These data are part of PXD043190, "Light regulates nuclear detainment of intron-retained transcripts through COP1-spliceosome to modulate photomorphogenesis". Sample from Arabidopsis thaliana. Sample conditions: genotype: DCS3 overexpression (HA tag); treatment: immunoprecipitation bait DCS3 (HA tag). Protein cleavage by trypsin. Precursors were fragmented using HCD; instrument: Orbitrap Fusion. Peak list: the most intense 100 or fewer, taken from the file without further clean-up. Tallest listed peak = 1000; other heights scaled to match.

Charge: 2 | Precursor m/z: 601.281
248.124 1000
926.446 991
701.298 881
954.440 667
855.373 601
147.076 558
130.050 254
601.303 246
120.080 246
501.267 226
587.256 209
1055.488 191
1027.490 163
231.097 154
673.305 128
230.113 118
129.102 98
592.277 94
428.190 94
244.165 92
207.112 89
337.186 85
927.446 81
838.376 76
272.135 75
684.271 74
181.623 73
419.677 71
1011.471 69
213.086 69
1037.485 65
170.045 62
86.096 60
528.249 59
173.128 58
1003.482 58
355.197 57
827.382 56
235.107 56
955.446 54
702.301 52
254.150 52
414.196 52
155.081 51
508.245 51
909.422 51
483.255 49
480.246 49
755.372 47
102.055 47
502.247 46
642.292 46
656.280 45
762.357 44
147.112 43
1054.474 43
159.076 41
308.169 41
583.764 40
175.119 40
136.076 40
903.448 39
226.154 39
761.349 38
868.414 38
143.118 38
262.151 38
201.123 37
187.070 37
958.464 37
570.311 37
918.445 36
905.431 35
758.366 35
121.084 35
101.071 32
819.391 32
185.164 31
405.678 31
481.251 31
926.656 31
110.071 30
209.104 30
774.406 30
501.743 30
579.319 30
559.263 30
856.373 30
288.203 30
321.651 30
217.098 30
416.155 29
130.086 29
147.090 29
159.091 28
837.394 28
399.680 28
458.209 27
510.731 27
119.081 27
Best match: RDWENPGVTQ
ID confidence: near certain, 99%
Modifications: none
Intensity explained: 70%
Bond coverage: 8 of 9
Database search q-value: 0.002
Source protein: Beta-galactosidase (lacZ, P00722)
Location: 15-24
Taxon: Escherichia coli
Stretches of unproven order: R1-D2
Ions assigned:
y1: 147.076
y2: 248.124
y5: 501.267
b2: 272.135
b3: 458.209
b4: 587.256
b5: 701.298
b6++: 399.680
b7: 855.373
b7++: 428.190
b8: 954.440
b9: 1055.488
b9++: 528.249
y1-NH3: 130.050
y2-H2O: 230.113
y2-NH3: 231.097
y5-H2O: 483.255
b5-NH3: 684.271
b7-NH3++: 419.677
b9-H2O: 1037.485
a4: 559.263
a5: 673.305
a7: 827.382
a8: 926.446
a9: 1027.490
prec-H2O++: 592.277
int PG: 155.081
int VT-CO: 173.128
int VT: 201.123
int PGV: 254.150
int PGVT: 355.197
Imm-Q: 101.071
Imm-E: 102.055
Imm-W: 159.091
b5 isotope: 702.301
b7 isotope: 856.373
a8 isotope: 927.446
b8 isotope: 955.446